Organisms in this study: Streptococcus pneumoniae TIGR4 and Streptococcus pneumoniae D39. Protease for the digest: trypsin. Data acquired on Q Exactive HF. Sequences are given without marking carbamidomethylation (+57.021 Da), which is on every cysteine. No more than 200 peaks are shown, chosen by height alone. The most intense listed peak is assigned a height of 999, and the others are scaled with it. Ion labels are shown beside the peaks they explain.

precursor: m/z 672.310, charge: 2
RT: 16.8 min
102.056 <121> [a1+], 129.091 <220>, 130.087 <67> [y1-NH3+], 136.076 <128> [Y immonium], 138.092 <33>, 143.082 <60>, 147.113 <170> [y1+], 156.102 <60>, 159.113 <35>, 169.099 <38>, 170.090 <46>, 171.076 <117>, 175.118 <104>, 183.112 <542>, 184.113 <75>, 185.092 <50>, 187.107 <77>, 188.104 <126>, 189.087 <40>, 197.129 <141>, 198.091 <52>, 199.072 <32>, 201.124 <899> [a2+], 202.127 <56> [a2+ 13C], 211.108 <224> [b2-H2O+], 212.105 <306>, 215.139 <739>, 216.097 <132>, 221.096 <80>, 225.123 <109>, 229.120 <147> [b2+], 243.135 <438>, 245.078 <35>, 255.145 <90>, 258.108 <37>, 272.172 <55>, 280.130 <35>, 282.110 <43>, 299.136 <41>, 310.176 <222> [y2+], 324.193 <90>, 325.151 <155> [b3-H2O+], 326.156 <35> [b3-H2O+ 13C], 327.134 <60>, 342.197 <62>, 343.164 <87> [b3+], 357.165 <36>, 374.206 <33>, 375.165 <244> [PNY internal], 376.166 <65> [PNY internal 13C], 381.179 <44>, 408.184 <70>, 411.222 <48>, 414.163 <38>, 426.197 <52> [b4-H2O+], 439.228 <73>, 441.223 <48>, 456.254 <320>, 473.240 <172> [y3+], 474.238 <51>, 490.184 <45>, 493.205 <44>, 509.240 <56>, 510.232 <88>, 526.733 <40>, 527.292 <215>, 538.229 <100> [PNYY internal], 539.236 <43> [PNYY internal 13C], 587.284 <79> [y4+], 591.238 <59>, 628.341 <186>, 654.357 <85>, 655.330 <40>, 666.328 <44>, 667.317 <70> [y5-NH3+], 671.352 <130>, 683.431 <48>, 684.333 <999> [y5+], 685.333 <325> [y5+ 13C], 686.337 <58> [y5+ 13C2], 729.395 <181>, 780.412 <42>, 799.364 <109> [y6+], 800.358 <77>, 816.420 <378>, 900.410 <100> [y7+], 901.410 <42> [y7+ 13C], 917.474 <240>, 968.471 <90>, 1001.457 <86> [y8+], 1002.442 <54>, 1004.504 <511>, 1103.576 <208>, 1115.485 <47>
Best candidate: EVNTTDPNYYK
Confidence: 99%
Modified residues: none | Chemical formula: C59H86N14O22 | Share of listed intensity explained: 38% | Bonds covered: 9 of 10 | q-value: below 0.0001 | Protein: Leucine--tRNA ligase (leuS, Q04MJ2) | Residues: 124-134 | Protein's organism: Streptococcus pneumoniae | Neutral mass: 1342.605 Da | Order not shown by the fragments: E1-V2